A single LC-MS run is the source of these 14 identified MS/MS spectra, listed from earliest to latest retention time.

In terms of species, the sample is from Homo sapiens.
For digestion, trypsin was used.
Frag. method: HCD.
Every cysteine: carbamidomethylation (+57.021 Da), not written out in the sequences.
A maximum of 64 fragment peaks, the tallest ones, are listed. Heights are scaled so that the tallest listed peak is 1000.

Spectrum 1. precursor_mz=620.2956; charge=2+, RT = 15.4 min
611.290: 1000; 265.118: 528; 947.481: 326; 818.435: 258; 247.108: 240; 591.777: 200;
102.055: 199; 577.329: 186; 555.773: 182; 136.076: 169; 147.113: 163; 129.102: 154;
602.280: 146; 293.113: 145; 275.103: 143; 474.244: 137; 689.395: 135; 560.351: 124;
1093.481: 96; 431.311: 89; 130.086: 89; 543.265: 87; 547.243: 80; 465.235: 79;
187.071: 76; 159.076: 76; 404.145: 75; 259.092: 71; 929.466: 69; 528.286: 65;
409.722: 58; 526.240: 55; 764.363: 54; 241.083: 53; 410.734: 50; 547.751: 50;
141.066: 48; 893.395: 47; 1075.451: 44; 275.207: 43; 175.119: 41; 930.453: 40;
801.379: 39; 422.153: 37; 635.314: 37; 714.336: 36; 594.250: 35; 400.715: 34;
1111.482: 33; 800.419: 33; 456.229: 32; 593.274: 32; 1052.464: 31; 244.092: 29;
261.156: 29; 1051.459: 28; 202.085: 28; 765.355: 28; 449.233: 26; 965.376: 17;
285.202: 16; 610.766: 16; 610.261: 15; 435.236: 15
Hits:
1. EYEEEERKK: 99%
Calculated mass: 1238.5779 Da
Matched intensity: 70%
Protein match: Hsp90 co-chaperone Cdc37 (CDC37, Q16543)
Stretches of unproven order: none
Peak labels:
y1 147.113
y2 275.207
y3 431.311
y4 560.351
y5 689.395
y6 818.435
y6(2+) 409.722
y7 947.481
y7(2+) 474.244
y8(2+) 555.773
b2 293.113
b3 422.153
b7 965.376
b8 1093.481
b8(2+) 547.243
y1-H2O 129.102
y1-NH3 130.086
y6-H2O 800.419
y6-H2O(2+) 400.715
y7-H2O 929.466
y7-NH3 930.453
y7-H2O(2+) 465.235
b2-H2O 275.103
b3-H2O 404.145
a1 102.055
a2 265.118
precursor-H2O(2+) 611.290
internal EE-H2O 241.083
internal EE 259.092
internal RK 285.202
imm Y 136.076

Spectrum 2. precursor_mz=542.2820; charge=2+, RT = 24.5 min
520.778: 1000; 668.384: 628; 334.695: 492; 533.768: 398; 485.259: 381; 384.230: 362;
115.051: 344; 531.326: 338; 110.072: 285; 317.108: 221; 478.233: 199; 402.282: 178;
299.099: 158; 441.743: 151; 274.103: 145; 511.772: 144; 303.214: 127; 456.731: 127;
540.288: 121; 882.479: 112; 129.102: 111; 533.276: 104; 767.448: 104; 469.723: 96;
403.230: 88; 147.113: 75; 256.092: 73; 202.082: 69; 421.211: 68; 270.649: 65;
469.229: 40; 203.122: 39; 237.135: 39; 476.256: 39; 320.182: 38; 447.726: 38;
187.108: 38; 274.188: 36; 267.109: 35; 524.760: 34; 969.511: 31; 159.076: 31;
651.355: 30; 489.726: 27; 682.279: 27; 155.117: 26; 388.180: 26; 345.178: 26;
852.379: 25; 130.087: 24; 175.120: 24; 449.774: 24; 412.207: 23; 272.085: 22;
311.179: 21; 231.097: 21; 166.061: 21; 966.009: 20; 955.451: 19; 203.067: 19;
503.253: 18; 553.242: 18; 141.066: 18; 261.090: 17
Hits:
1. (carb)-ASDVHEVRK: 99%
Calculated mass: 1082.5469 Da
Matched intensity: 64%
Protein match: Pyruvate kinase PKM (PKM, P14618)
Stretches of unproven order: none
Peak labels:
y1 147.113
y2 303.214
y3 402.282
y4 531.326
y5 668.384
y5(2+) 334.695
y6 767.448
y6(2+) 384.230
y7 882.479
y7(2+) 441.743
y8 969.511
y8(2+) 485.259
b1 115.051
b2 202.082
b3 317.108
b6 682.279
b8(2+) 469.229
y1-H2O 129.102
y1-NH3 130.087
y5-NH3 651.355
y8-H2O(2+) 476.256
b3-H2O 299.099
precursor-H2O(2+) 533.276
precursor-NH3(2+) 533.768
internal SD 203.067
internal VH 237.135
internal HE 267.109
imm H 110.072

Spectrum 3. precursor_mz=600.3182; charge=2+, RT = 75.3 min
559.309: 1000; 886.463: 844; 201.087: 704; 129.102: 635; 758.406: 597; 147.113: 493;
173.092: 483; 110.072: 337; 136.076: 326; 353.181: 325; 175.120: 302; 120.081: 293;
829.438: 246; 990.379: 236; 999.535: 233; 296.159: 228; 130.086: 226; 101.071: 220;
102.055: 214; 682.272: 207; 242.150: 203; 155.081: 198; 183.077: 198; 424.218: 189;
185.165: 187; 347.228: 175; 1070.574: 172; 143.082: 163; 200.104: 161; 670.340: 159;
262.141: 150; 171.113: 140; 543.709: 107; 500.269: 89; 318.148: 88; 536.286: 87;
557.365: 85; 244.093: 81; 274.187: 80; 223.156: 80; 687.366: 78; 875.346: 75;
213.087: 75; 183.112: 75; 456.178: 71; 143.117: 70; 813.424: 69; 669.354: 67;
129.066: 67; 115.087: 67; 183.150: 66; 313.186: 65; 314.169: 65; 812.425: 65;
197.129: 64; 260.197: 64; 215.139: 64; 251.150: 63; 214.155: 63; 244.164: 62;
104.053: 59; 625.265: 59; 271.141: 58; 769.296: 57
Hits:
1. EALGAAQPDSLK: 99%
Calculated mass: 1198.6194 Da
Matched intensity: 71%
Protein match: Cullin-associated NEDD8-dissociated protein 2 (CAND2, O75155)
Stretches of unproven order: P8-D9
Peak labels:
y1 147.113
y2 260.197
y3 347.228
y5 559.309
y6 687.366
y7 758.406
y8 829.438
y9 886.463
y10 999.535
y10(2+) 500.269
y11 1070.574
b2 201.087
b3 314.169
y1-H2O 129.102
y1-NH3 130.086
y6-H2O 669.354
y6-NH3 670.340
y8-NH3 812.425
b2-H2O 183.077
b3-H2O 296.159
b4-H2O 353.181
b5-H2O 424.218
a1 102.055
a2 173.092
internal AA-CO 115.087
internal GA 129.066
internal AA 143.082
internal LG-CO 143.117
internal LG 171.113
internal AQ 200.104
internal PD 213.087
internal ALG 242.150
internal AAQ 271.141
internal ALGA 313.186
imm Q 101.071

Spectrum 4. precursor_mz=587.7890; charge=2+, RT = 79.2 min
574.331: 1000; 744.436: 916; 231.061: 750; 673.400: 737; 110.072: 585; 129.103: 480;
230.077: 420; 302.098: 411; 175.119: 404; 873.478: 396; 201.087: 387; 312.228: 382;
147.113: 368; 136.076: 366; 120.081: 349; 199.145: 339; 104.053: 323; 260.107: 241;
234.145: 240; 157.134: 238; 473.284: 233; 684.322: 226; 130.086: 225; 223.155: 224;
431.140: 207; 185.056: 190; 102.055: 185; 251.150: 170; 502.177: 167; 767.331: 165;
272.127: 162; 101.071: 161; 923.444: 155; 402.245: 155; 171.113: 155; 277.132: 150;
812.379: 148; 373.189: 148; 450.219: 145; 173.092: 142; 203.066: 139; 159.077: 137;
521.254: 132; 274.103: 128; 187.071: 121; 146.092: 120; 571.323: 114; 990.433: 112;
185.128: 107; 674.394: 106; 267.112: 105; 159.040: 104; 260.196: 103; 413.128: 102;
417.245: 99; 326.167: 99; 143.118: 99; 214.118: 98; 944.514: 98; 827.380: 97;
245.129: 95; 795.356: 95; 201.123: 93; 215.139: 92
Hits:
1. DDAEAVTALNR: 99%
Calculated mass: 1173.5626 Da
Matched intensity: 39%
Protein match: TBC1 domain family member 8B (TBC1D8B, Q0IIM8)
Stretches of unproven order: L9-N10
Peak labels:
y1 175.119
y3 402.245
y4 473.284
y5 574.331
y6 673.400
y7 744.436
y8 873.478
y9 944.514
b2 231.061
b3 302.098
b4 431.140
b5 502.177
b4-H2O 413.128
a2 203.066
a3 274.103
imm E 102.055

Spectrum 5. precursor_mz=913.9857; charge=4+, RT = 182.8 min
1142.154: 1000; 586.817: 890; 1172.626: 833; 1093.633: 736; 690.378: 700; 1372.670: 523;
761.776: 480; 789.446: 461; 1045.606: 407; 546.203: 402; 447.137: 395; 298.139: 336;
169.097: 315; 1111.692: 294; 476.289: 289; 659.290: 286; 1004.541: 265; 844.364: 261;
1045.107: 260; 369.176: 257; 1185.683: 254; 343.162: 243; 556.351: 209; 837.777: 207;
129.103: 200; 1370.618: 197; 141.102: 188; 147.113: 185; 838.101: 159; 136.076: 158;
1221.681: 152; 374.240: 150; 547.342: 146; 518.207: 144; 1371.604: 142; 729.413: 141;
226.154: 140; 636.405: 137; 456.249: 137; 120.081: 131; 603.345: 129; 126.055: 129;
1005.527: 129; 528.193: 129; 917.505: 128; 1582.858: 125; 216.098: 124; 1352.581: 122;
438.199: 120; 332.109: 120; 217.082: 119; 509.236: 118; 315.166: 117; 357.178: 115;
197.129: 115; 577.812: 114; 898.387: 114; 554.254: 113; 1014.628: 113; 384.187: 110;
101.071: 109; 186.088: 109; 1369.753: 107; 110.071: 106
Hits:
1. TDDDVIGQAPAEASPPPIAPKPVTIPASQVSTQNLK: 99%
Calculated mass: 3651.8996 Da
Matched intensity: 78%
Protein match: Cordon-bleu protein-like 1 (COBLL1, Q53SF7)
Stretches of unproven order: T1-D2, G7-Q8, P10-A13, P17-K21, P22-I25, P26-A27, T32-Q33, N34-L35
Peak labels:
y1 147.113
y3 374.240
y5 603.345
y6 690.378
y7 789.446
y8 917.505
y9 1004.541
y11 1172.626
y11(2+) 586.817
y15 1582.858
y20(2+) 1045.107
y21(2+) 1093.633
y21(3+) 729.413
y22(2+) 1142.154
y22(3+) 761.776
y23(2+) 1185.683
y27(2+) 1369.753
b2 217.082
b3 332.109
b4 447.137
b5 546.203
b6 659.290
b8 844.364
b14 1370.618
y1-H2O 129.103
y11-H2O(2+) 577.812
b5-H2O 528.193
b9-NH3 898.387
b14-H2O 1352.581
a5 518.207
internal AP-CO 141.102
internal AP 169.097
internal GQ 186.088
internal PV 197.129
internal SQ 216.098
internal PK 226.154
internal PAE 298.139
internal SQV 315.166
internal APAE 369.176
internal PASQ 384.187
internal PPPIA 476.289
internal PKPVTI 636.405
imm Q 101.071
y20(2+) isotope 1045.606

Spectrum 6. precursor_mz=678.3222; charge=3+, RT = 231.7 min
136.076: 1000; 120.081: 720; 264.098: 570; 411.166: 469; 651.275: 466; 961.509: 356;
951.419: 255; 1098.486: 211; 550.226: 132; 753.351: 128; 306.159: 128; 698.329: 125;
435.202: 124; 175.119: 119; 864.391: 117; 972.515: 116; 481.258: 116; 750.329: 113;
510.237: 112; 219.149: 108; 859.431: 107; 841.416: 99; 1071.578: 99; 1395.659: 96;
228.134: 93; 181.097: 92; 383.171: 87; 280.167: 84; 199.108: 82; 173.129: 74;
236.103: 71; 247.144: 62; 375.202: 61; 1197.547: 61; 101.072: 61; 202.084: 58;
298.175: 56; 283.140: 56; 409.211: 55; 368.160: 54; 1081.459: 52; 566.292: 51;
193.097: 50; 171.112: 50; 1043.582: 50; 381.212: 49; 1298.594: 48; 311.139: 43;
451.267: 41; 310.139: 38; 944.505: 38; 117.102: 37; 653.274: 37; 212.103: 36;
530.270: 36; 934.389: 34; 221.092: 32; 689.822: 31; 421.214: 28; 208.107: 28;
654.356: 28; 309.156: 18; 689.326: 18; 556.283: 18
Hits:
1. (carb)-GYFVQPTVFSNVTDEMR: 99%
Calculated mass: 2031.9360 Da
Matched intensity: 76%
Protein match: Aldehyde dehydrogenase 1A1 (ALDH1A1, P00352)
Stretches of unproven order: G1-Y2, N11-V12
Peak labels:
y1 175.119
y2 306.159
y3 435.202
y4 550.226
y5 651.275
y7 864.391
y8 951.419
y9 1098.486
y10 1197.547
y11 1298.594
y12 1395.659
y12(2+) 698.329
b2 264.098
b3 411.166
b4 510.237
y8-NH3 934.389
y9-NH3 1081.459
y12-H2O(2+) 689.326
y12-NH3(2+) 689.822
y13-H2O(2+) 753.351
a2 236.103
a3 383.171
internal PT-CO 171.112
internal PT-H2O 181.097
internal PT 199.108
internal SN 202.084
internal FV-CO 219.149
internal VQ 228.134
internal FV 247.144
internal PTV-H2O 280.167
internal PTV 298.175
internal YF 311.139
internal FVQ 375.202
imm Q 101.072
imm F 120.081
imm Y 136.076

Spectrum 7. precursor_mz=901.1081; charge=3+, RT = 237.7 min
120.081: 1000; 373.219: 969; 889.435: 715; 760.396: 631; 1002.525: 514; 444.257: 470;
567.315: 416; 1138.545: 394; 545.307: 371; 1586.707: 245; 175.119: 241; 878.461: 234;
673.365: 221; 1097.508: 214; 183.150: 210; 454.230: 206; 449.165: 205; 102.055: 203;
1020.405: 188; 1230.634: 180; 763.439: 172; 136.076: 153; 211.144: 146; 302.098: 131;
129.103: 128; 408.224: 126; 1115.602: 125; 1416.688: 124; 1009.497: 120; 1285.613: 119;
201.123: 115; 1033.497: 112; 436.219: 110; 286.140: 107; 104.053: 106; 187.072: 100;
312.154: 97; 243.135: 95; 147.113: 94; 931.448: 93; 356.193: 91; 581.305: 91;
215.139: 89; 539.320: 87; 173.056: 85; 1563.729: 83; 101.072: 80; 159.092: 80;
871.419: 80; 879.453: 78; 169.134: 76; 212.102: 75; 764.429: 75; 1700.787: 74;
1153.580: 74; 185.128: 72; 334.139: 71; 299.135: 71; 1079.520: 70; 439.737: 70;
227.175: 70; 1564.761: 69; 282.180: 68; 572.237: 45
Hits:
1. PLAGDLPVDMEFGEDLLESQTAPTR: 99%
Calculated mass: 2700.2953 Da
Matched intensity: 82%
Protein match: Zinc finger MYM-type protein 3 (ZMYM3, Q14202)
Stretches of unproven order: P1-L2, G4-D5, P7-V8, G13-E14, P23-T24
Peak labels:
y1 175.119
y3 373.219
y4 444.257
y5 545.307
y6 673.365
y7 760.396
y8 889.435
y9 1002.525
y10 1115.602
y11 1230.634
y13 1416.688
b2 211.144
b3 282.180
b5 454.230
b6 567.315
b8 763.439
b9 878.461
b10 1009.497
b11 1138.545
b12 1285.613
b15 1586.707
y3-NH3 356.193
y8-H2O 871.419
b5-H2O 436.219
a2 183.150
a6 539.320
internal GD 173.056
internal LA 185.128
internal GE 187.072
internal LE-CO 215.139
internal LL 227.175
internal LE 243.135
internal GDL 286.140
internal GED 302.098
internal PVD 312.154
internal EFG 334.139
internal FGED 449.165
internal PVDME 572.237
imm Q 101.072
imm E 102.055
imm M 104.053
imm F 120.081

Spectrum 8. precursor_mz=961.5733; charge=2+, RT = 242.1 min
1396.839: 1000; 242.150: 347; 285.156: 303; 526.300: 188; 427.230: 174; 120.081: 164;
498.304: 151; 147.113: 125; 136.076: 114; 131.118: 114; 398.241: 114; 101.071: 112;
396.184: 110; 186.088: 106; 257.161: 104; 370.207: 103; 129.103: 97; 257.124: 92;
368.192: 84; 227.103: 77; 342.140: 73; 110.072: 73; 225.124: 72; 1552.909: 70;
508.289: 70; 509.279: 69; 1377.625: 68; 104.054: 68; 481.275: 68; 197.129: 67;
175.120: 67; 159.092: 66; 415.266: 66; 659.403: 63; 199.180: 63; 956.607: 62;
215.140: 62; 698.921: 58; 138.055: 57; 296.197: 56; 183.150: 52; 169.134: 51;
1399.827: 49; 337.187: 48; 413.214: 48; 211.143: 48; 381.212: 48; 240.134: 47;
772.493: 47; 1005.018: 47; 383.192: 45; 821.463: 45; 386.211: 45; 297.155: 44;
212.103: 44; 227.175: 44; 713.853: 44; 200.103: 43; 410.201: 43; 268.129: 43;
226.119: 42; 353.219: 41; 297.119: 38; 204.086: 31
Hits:
1. LQQGVPETIALLTLANIK: 90%
Calculated mass: 1921.1248 Da
Matched intensity: 63%
Protein match: Phospholipid-transporting ATPase ID (ATP8B2, P98198)
Stretches of unproven order: L1-Q2, P6-I9, A10-L11, T13-I17
Peak labels:
y1 147.113
y6 659.403
y7 772.493
y9 956.607
y13 1396.839
y13(2+) 698.921
y15 1552.909
b2 242.150
b3 370.207
b4 427.230
b5 526.300
y1-H2O 129.103
b2-NH3 225.124
b4-NH3 410.201
b5-H2O 508.289
b5-NH3 509.279
a5 498.304
internal VP-CO 169.134
internal QG 186.088
internal VP 197.129
internal LL-CO 199.180
internal TI 215.140
internal PE 227.103
internal LL 227.175
internal QQ 257.124
internal QGV 285.156
internal GVPE 383.192
internal QQGV 413.214
imm Q 101.071

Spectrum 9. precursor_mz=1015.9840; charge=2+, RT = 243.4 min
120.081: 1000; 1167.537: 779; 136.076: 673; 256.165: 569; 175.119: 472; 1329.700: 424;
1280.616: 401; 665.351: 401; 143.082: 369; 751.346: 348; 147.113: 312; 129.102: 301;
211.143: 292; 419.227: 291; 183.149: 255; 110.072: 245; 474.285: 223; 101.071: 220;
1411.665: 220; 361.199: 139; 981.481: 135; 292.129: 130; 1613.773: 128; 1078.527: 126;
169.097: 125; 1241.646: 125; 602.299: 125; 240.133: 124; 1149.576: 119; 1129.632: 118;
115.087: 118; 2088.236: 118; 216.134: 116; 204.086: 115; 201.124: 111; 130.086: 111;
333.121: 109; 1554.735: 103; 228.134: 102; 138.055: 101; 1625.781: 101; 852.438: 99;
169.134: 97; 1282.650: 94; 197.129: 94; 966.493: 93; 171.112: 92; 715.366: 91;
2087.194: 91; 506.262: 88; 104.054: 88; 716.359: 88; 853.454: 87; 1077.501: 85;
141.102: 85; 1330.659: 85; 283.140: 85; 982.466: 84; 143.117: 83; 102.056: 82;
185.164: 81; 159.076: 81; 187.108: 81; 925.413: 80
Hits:
1. (carb)-VLYSNMLGEENTYLWR: 99%
Calculated mass: 2029.9568 Da
Matched intensity: 44%
Protein match: Solute carrier family 25 member 3 (SLC25A3, Q00325)
Stretches of unproven order: G8-E9, N11-Y13
Peak labels:
y1 175.119
y2 361.199
y3 474.285
y6 852.438
y7 981.481
y9 1167.537
y10 1280.616
y11 1411.665
b1 143.082
b2 256.165
b3 419.227
b4 506.262
b6 751.346
b5-H2O 602.299
a1 115.087
internal LG-CO 143.117
internal LG 171.112
internal SNM 333.121
imm E 102.056
imm M 104.054
imm Y 136.076

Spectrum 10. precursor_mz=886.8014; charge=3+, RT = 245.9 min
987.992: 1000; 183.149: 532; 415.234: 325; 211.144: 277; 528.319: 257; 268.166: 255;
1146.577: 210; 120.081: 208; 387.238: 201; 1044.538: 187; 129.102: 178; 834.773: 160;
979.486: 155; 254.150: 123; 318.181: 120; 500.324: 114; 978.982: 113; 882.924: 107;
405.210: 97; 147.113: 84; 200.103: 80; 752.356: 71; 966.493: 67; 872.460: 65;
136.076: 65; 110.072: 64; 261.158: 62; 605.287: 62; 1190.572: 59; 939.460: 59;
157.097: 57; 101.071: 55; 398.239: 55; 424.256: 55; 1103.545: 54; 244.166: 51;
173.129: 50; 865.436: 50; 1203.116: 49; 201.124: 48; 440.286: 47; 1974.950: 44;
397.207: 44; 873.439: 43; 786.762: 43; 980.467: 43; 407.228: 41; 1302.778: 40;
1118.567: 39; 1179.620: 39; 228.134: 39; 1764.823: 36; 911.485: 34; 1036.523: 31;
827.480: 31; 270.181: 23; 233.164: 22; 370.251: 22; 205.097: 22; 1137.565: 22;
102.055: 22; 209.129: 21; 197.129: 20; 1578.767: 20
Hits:
1. (carb)-IPIGFIPLGETSSLSHTLFAESGNK: 99%
Calculated mass: 2657.3701 Da
Matched intensity: 79%
Protein match: Acylglycerol kinase, mitochondrial (AGK, Q53H12)
Stretches of unproven order: G9-E10, T11-L14, A20-E21
Peak labels:
y1 147.113
y2 261.158
y3 318.181
y4 405.210
y6 605.287
y7 752.356
y8 865.436
y9 966.493
y10 1103.545
y11 1190.572
y15 1578.767
y17 1764.823
y17(2+) 882.924
y18(2+) 939.460
y19 1974.950
y19(2+) 987.992
y20(2+) 1044.538
y22(2+) 1146.577
y23(2+) 1203.116
b1 157.097
b2 254.150
b4 424.256
y19-H2O(2+) 978.982
y19-NH3(2+) 979.486
y22-H2O(2+) 1137.565
b21-H2O(2+) 1118.567
a1 129.102
internal SL-CO 173.129
internal PI-CO 183.149
internal SL 201.124
internal GF 205.097
internal PI 211.144
internal PIG 268.166
internal PLGE 397.207
internal PIGF 415.234
internal PIGFI 528.319
imm E 102.055
imm H 110.072
imm F 120.081

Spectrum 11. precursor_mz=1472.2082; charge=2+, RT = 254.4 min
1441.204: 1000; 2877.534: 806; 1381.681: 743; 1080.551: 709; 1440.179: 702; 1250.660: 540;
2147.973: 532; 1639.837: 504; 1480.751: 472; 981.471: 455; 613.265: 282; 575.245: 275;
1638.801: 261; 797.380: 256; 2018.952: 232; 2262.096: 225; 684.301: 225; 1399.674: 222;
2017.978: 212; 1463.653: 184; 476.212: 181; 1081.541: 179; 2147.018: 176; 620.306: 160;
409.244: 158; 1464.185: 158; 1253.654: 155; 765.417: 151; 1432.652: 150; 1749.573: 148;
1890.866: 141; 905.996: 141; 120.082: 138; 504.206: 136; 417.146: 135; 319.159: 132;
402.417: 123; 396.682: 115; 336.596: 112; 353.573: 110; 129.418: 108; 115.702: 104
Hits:
1. M(ox)PDGPVALEESYSAVMGIVSEVEQYVK: 90%
Calculated mass: 2942.3929 Da
Matched intensity: 41%
Protein match: Cytoplasmic dynein 1 heavy chain 1 (DYNC1H1, Q14204)
Stretches of unproven order: M1-G4, P5-V6, E10-A14, G17-I18, S20-E21, V22-Q24, Y25-K27
Peak labels:
y3 409.244
y6 765.417
y8 981.471
y9 1080.551
y11 1250.660
y12 1381.681
y13 1480.751
y18 2017.978
y19 2147.018
b4 417.146
b6 613.265
b7 684.301
b8 797.380
b14 1463.653
b7-CH4SO 620.306

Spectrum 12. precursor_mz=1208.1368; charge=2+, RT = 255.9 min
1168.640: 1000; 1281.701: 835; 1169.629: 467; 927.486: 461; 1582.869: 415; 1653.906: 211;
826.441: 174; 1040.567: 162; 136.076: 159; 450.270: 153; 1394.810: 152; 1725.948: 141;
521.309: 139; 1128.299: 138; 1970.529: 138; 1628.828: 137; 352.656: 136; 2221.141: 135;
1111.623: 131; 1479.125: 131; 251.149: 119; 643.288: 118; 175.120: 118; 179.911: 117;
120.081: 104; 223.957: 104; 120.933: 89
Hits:
1. VYNGAADAASTLLGAITSFAAGFVK: 90%
Calculated mass: 2414.2482 Da
Matched intensity: 66%
Protein match: Reduced folate transporter (SLC19A1, P41440)
Stretches of unproven order: V1-A8, S10-T11, S18-A20, G22-K25
Peak labels:
y4 450.270
y5 521.309
y8 826.441
y9 927.486
y10 1040.567
y11 1111.623
y12 1168.640
y13 1281.701
y14 1394.810
y16 1582.869
y17 1653.906
imm F 120.081
imm Y 136.076

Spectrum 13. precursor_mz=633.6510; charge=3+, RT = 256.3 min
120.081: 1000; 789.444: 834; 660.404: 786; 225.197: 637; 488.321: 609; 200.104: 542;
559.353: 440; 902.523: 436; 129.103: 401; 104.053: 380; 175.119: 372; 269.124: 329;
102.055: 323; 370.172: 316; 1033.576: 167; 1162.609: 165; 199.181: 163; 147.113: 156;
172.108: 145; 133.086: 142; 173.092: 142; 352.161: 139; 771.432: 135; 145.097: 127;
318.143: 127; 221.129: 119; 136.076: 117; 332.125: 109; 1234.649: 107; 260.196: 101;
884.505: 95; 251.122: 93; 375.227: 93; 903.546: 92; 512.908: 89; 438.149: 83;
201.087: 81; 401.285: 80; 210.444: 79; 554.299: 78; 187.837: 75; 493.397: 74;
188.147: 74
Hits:
1. (carb)-GVSTFMAEMLETASILR: 99%
Calculated mass: 1897.9278 Da
Matched intensity: 71%
Protein match: DNA mismatch repair protein Msh2 (MSH2, P43246)
Stretches of unproven order: G1-V2, S3-A7
Peak labels:
y1 175.119
y3 401.285
y4 488.321
y5 559.353
y6 660.404
y7 789.444
y8 902.523
y9 1033.576
y10 1162.609
b2 200.104
y7-H2O 771.432
y8-H2O 884.505
b3-H2O 269.124
b4-H2O 370.172
a2 172.108
internal TA-CO 145.097
internal TA 173.092
internal AE 201.087
internal MAE 332.125
imm E 102.055
imm M 104.053
imm F 120.081

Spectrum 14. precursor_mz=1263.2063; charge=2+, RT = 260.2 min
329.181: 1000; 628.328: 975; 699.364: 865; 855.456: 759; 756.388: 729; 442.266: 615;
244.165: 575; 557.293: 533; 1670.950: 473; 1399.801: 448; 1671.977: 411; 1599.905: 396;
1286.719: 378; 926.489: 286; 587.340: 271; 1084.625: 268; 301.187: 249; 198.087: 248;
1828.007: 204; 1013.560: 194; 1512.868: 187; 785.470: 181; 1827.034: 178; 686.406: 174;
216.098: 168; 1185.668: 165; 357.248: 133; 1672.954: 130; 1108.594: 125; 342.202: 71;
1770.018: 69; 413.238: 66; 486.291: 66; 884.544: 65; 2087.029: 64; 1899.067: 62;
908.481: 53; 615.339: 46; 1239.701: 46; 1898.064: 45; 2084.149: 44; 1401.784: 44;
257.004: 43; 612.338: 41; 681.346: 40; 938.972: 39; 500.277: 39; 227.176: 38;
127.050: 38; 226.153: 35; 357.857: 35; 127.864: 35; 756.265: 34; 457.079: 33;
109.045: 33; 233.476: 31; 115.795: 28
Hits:
1. (carb)-TALLDAAGVASLLTTAEVVVTEIPK: 99%
Calculated mass: 2524.4000 Da
Matched intensity: 88%
Protein match: 60 kDa heat shock protein, mitochondrial (HSPD1, P10809)
Stretches of unproven order: T1-A2, A16-E17, P24-K25
Peak labels:
y2 244.165
y3 357.248
y4 486.291
y5 587.340
y6 686.406
y7 785.470
y8 884.544
y10 1084.625
y11 1185.668
y12 1286.719
y13 1399.801
y14 1512.868
y15 1599.905
y16 1670.950
y17 1770.018
y18 1827.034
y19 1898.064
y21 2084.149
b2 216.098
b3 329.181
b4 442.266
b5 557.293
b6 628.328
b7 699.364
b8 756.388
b9 855.456
b10 926.489
b13 1239.701
y2-H2O 226.153
b2-H2O 198.087
b7-H2O 681.346
b10-H2O 908.481
b12-H2O 1108.594
a3 301.187
internal LL 227.176
internal LLD 342.202
internal ALLD 413.238
y19 isotope 1899.067